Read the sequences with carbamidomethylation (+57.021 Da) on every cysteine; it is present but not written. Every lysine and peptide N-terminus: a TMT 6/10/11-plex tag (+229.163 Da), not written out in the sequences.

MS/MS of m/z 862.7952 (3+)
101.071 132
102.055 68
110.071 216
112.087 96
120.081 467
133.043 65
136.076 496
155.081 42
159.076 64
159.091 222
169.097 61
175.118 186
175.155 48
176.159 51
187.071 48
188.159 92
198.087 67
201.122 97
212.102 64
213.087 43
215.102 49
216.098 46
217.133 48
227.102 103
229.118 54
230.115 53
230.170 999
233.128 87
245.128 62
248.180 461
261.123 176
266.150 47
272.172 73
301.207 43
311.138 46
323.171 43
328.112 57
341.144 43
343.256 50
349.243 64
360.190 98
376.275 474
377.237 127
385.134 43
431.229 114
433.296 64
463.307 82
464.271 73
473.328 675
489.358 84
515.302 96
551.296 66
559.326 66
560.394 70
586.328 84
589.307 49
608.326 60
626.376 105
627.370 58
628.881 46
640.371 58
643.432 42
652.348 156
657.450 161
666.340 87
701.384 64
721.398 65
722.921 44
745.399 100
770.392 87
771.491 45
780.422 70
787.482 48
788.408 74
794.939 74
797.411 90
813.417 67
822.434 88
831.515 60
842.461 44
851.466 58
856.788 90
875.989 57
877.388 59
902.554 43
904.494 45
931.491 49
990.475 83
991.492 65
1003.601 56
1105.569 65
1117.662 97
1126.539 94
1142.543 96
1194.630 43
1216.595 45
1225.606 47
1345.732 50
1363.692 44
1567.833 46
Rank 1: FSW(ox)FVDDVEVNTATTKPR, probability 75% / anything else, probability 25%
Measured neutral mass: 2585.364 Da
Labelled peaks: 102.055: imm. E, 112.087: imm. R-NH3, 120.081: imm. F, 159.091: imm. W, 175.118: y1, 230.170: whole tag, 272.172: y2, 349.243: a1, 377.237: b1, 464.271: b2, 559.326: y8++, 666.340: b3, 722.921: y11++, 780.422: y12++, 813.417: b4, 831.515: y5, 856.788: precursor-H2O+++, 902.554: y6, 1003.601: y7, 1105.569: y17++, 1117.662: y8, 1142.543: b7

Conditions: The sample is from Bos taurus. The study asks how the plasma proteome of dairy cows changes during the transition from late pregnancy to early lactation, and whether it differs between over-conditioned (high body condition score) and normal cows. Plasma from 5 cows per group at days -49, +7 and +21 relative to calving was measured by TMT 10plex quantitative proteomics, with a pooled internal standard in each plex. The sample: strain: Holstein; material: blood plasma. The enzyme used for digestion was trypsin. Spectrometer: Q Exactive Plus.